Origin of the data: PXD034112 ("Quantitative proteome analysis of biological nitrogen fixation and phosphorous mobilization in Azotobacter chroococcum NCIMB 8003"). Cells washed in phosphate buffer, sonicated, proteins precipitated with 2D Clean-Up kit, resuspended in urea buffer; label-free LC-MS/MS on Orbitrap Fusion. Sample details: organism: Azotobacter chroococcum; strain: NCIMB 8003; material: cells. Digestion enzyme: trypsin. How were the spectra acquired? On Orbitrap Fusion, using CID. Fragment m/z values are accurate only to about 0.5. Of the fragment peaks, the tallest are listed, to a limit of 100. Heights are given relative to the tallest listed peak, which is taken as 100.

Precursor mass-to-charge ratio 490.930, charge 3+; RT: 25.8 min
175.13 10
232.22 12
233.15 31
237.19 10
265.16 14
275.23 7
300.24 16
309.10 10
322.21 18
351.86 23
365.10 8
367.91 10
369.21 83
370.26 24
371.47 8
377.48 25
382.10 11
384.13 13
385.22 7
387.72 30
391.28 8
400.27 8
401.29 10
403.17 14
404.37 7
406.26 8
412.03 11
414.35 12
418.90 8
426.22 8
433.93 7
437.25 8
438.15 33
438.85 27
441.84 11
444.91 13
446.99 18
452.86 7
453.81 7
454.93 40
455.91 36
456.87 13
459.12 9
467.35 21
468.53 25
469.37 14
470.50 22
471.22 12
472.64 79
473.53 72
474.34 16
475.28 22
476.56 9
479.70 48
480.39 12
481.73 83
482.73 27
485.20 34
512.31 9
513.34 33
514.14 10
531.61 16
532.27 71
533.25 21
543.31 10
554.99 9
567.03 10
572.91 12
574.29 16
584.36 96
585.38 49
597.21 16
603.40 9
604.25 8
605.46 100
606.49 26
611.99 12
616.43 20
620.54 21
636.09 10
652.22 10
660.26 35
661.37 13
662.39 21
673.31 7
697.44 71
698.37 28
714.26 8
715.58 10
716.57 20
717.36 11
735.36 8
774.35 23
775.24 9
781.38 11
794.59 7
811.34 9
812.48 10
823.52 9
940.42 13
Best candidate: RLNEALNQYHGR (prob. 0.99)
Calculated mass: 1469.7488 Da; Intensity explained: 36%; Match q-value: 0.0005; Measured neutral mass: 1469.768 Da; Residues whose order the peaks leave open: R1-E4
Fragment matches: {"y1": 175.13, "y2": 232.22, "y3": 369.21, "y3 M+1": 370.26, "y6^2": 387.72, "b7^2": 406.26, "b8^2": 470.50, "y8^2": 479.70, "precursor-18^3": 485.20, "b4": 513.34, "b4 M+1": 514.14, "y4": 532.27, "y4 M+1": 533.25, "b5": 584.36, "b5 M+1": 585.38, "b10^2": 620.54, "y5": 660.26, "y5 M+1": 661.37, "b6": 697.44, "b6 M+1": 698.37, "y6": 774.35, "y6 M+1": 775.24}